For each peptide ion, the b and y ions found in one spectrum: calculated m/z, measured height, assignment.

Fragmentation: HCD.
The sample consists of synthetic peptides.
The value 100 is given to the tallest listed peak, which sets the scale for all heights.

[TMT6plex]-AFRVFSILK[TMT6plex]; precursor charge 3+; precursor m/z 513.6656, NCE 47
301.207 <100> <b1>
302.692 <31> <b3(2+)>
352.226 <3> <b4(2+)>
376.276 <74> <y1>
425.760 <4> <b5(2+)>
448.276 <29> <b2>
469.276 <18> <b6(2+)>
489.360 <72> <y2>
525.819 <7> <b7(2+)>
582.361 <4> <b8(2+)>
602.444 <16> <y3>
604.377 <4> <b3>
619.895 <2> <y8(2+)>
689.476 <22> <y4>
836.544 <11> <y5>
850.514 <3> <b5>
935.613 <5> <y6>
937.546 <8> <b6>
1050.630 <4> <b7>

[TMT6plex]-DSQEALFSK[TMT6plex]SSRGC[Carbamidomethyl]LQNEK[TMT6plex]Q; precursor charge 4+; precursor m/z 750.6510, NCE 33
504.334 <67> <y2>
560.288 <33> <b3>
598.997 <33> <b12(3+)>
633.377 <33> <y3>
660.695 <33> <y13(3+)>
689.330 <83> <b4>
709.718 <50> <y14(3+)>
732.909 <67> <b9(2+)>
747.420 <100> <y4>
751.728 <50> <b16(3+)>
760.367 <83> <b5>
768.393 <33> <y11(2+)>
771.091 <67> <y16(3+)>
776.425 <17> <b10(2+)>
789.742 <33> <b17(3+)>
832.757 <33> <b18(3+)>
873.452 <50> <b6>
875.478 <33> <y5>
885.802 <83> <y19(3+)>
990.538 <33> <y13(2+)>
1064.073 <33> <y14(2+)>

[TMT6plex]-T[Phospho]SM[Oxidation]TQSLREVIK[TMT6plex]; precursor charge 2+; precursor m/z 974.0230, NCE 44
376.276 <100> <y1>
489.360 <47> <y2>
493.832 <11> <y6(2+)>
588.428 <31> <y3>
601.377 <42> <y8(2+)>
651.901 <11> <y9(2+)>
717.471 <30> <y4>
873.572 <5> <y5>
986.656 <6> <y6>
1073.688 <5> <y7>
1201.747 <18> <y8>
1302.794 <5> <y9>

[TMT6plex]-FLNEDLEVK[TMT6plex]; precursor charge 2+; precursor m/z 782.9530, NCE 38
376.276 <83> <y1>
377.239 <97> <b1>
475.344 <64> <y2>
490.323 <47> <b2>
604.366 <47> <b3>
717.471 <74> <y4>
733.408 <25> <b4>
832.498 <25> <y5>
848.435 <100> <b5>
961.519 <39> <b6>
1075.583 <32> <y7>
1090.562 <59> <b7>
1188.667 <28> <y8>
1189.630 <29> <b8>

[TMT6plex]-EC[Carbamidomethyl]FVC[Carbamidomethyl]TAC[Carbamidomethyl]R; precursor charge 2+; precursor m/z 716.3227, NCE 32
175.119 <83> <y1>
335.150 <9> <y2>
359.213 <73> <b1>
406.187 <14> <y3>
507.234 <19> <y4>
519.243 <42> <b2>
666.312 <75> <b3>
667.265 <39> <y5>
765.380 <100> <b4>
766.333 <40> <y6>
913.402 <40> <y7>
925.411 <56> <b5>
1026.459 <48> <b6>
1073.432 <99> <y8>
1097.496 <57> <b7>
1257.526 <35> <b8>

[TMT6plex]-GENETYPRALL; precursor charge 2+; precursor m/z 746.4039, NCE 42
132.102 <4> <y1>
245.186 <9> <y2>
287.192 <25> <b1>
416.234 <38> <b2>
472.324 <5> <y4>
530.277 <38> <b3>
569.377 <43> <y5>
588.796 <36> <b8(2+)>
603.312 <6> <y10(2+)>
624.315 <6> <b9(2+)>
659.320 <80> <b4>
680.857 <6> <b10(2+)>
760.367 <100> <b5>
833.488 <31> <y7>
923.431 <53> <b6>
962.531 <6> <y8>
1020.484 <5> <b7>
1076.573 <16> <y9>
1176.585 <3> <b8>
1205.616 <6> <y10>

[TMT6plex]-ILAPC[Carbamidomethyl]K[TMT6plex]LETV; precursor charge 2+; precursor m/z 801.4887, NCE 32
219.134 <2> <y2>
343.254 <89> <b1>
456.338 <78> <b2>
527.375 <100> <b3>
538.305 <8> <y7(2+)>
571.362 <23> <b6(2+)>
624.428 <1> <b4>
627.904 <30> <b7(2+)>
692.425 <87> <b8(2+)>
742.949 <40> <b9(2+)>
784.459 <3> <b5>
818.518 <6> <y5>
978.549 <4> <y6>
1075.602 <78> <y7>
1146.639 <32> <y8>
1259.723 <32> <y9>

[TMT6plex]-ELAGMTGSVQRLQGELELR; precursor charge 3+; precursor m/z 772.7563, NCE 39
175.119 <56> <y1>
288.203 <100> <y2>
359.213 <39> <b1>
417.246 <5> <y3>
472.297 <22> <b2>
530.330 <17> <y4>
543.334 <17> <b3>
600.355 <22> <b4>
659.372 <2> <y5>
680.366 <7> <b11(2+)>
716.394 <15> <y6>
731.396 <20> <b5>
736.908 <2> <b12(2+)>
742.913 <5> <y13(2+)>
793.436 <5> <y14(2+)>
800.938 <7> <b13(2+)>
829.448 <5> <b14(2+)>
832.444 <5> <b6>
844.452 <12> <y7>
887.467 <12> <y16(2+)>
889.465 <7> <b7>
893.970 <29> <b15(2+)>
922.986 <15> <y17(2+)>
950.512 <12> <b16(2+)>
957.536 <17> <y8>
976.497 <12> <b8>
979.528 <20> <y18(2+)>
1015.033 <37> <b17(2+)>
1071.575 <10> <b18(2+)>
1075.566 <2> <b9>

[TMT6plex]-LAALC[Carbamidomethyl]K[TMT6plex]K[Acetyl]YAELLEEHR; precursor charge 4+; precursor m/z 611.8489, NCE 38
175.119 <35> <y1>
312.178 <50> <y2>
342.177 <8> <y5(2+)>
343.254 <24> <b1>
398.719 <4> <y6(2+)>
414.291 <31> <b2>
429.274 <13> <b7(3+)>
441.220 <27> <y3>
485.328 <100> <b3>
570.263 <61> <y4>
598.413 <88> <b4>
643.407 <100> <b7(2+)>
665.344 <24> <y10(2+)>
683.347 <58> <y5>
724.939 <22> <b8(2+)>
758.443 <13> <b5>
760.457 <18> <b9(2+)>
796.431 <44> <y6>
824.978 <48> <b10(2+)>
843.972 <6> <y11(2+)>
881.521 <10> <b11(2+)>
923.988 <7> <y12(2+)>
925.474 <39> <y7>
996.511 <21> <y8>
1159.574 <10> <y9>

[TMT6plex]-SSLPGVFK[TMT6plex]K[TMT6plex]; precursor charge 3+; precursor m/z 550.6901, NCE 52
317.202 <58> <b1>
376.276 <29> <y1>
404.234 <100> <b2>
440.805 <1> <y3(2+)>
517.318 <38> <b3>
518.850 <1> <y5(2+)>
567.376 <6> <y6(2+)>
614.371 <3> <b4>
671.393 <15> <b5>
733.534 <3> <y2>
770.461 <4> <b6>
880.602 <4> <y3>
917.529 <1> <b7>
1036.692 <2> <y5>
1133.745 <3> <y6>

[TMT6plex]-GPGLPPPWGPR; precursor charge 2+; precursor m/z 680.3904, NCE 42
175.119 <100> <y1>
272.172 <8> <y2>
287.192 <31> <b1>
306.666 <1> <y5(2+)>
329.193 <6> <y3>
355.193 <3> <y6(2+)>
384.244 <3> <b2>
403.719 <2> <y7(2+)>
441.266 <34> <b3>
554.350 <66> <b4>
612.325 <6> <y5>
651.403 <4> <b5>
709.378 <9> <y6>
806.431 <27> <y7>
919.515 <2> <y8>
976.536 <2> <y9>
1031.588 <1> <b8>
1073.589 <7> <y10>
1185.662 <8> <b10>

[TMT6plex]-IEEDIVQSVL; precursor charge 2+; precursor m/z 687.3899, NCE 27
132.102 <2> <y1>
231.170 <10> <y2>
318.202 <5> <y3>
343.254 <1> <b1>
446.261 <6> <y4>
472.297 <1> <b2>
601.339 <1> <b3>
716.366 <21> <b4>
829.450 <100> <b5>
928.519 <92> <b6>
1056.578 <16> <b7>
1143.609 <10> <b8>

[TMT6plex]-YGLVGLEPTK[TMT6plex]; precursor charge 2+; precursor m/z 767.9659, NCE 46
376.276 <37> <y1>
393.234 <43> <b1>
450.255 <100> <b2>
477.323 <12> <y2>
563.339 <62> <b3>
574.376 <44> <y3>
662.407 <21> <b4>
703.419 <4> <y4>
719.429 <36> <b5>
816.503 <1> <y5>
832.513 <6> <b6>
873.524 <3> <y6>
961.556 <3> <b7>

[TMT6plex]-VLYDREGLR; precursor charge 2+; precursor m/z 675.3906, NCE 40
175.119 <100> <y1>
288.203 <6> <y2>
315.688 <6> <y5(2+)>
329.239 <67> <b1>
345.224 <41> <y3>
438.761 <6> <b5(2+)>
442.323 <42> <b2>
474.267 <46> <y4>
511.275 <3> <y8(2+)>
531.793 <8> <b7(2+)>
588.335 <35> <b8(2+)>
605.386 <25> <b3>
630.368 <42> <y5>
720.413 <74> <b4>
908.458 <3> <y7>
1005.557 <12> <b6>
1021.543 <12> <y8>
1062.578 <6> <b7>